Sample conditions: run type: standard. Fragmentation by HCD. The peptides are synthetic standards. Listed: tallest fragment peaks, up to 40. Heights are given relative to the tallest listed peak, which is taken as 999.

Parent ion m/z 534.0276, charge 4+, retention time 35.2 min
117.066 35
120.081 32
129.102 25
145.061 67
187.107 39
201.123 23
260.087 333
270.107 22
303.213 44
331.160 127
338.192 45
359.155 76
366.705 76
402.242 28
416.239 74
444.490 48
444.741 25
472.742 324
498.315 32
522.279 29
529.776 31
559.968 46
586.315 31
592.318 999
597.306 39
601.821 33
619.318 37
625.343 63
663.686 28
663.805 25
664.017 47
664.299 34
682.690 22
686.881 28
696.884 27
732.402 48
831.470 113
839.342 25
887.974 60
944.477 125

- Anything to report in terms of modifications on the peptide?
  No reportable modification.

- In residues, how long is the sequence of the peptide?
  Its length is 21 residues.

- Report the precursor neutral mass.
  Subtract 1.00728 from the m/z and multiply the result by 4: 2132.081 Da.

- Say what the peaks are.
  {"117.066": "a2", "145.061": "b2", "260.087": "b3", "270.107": "PGD internal", "303.213": "y2", "331.160": "a4", "338.192": "y6++", "359.155": "b4", "472.742": "y9++", "522.279": "y10++", "529.776": "precursor-NH3++++", "559.968": "y16+++", "592.318": "y17+++", "619.318": "PGVEHV internal", "625.343": "y18+++", "663.686": "y19+++", "664.017": "y19+++ iso1", "682.690": "y20+++", "696.884": "y13++", "887.974": "y17++", "944.477": "y9"}

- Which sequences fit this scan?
  SGDVPGVEHVLVPGDTGVDKR - secure